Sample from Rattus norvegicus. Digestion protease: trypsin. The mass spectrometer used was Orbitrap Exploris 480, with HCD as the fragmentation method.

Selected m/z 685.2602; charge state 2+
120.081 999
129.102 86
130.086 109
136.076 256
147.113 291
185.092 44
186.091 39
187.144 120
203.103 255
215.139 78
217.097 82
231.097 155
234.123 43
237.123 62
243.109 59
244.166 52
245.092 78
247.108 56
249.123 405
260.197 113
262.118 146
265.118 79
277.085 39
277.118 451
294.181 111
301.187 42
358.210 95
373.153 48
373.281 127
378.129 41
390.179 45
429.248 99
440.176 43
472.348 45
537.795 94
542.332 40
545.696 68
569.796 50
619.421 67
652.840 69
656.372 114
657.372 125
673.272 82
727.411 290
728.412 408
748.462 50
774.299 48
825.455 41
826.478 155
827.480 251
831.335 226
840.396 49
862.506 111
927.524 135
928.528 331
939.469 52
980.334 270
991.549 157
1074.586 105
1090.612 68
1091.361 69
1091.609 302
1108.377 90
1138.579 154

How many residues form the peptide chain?
Length: 11 residues.

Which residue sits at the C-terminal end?
Lysine, i.e. K.

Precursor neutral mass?
A neutral mass of 1368.506 Da follows from (m/z − 1.00728) × 2.

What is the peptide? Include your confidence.
FNQC[Methylthio]GTC[Methylthio]TEFK - near certain

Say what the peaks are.
* 120.081 = immonium F
* 129.102 = y1-H2O
* 130.086 = y1-NH3
* 147.113 = y1
* 234.123 = a2
* 245.092 = b2-NH3
* 262.118 = b2
* 294.181 = y2
* 373.153 = b3-NH3
* 390.179 = b3
* 545.696 = y9-H2O^2
* 673.272 = y5
* 831.335 = y7
* 980.334 = y8
* 1091.361 = y9-NH3
* 1108.377 = y9
Likely co-fragmented peptide: TEM[Oxidation]ENEFVLIK (2+, m/z 684.84): b2 231.097, y2 260.197, y3 373.281, y4 472.348, y5 619.421, y6 748.462, y7 862.506, y8 991.549, y9 1138.579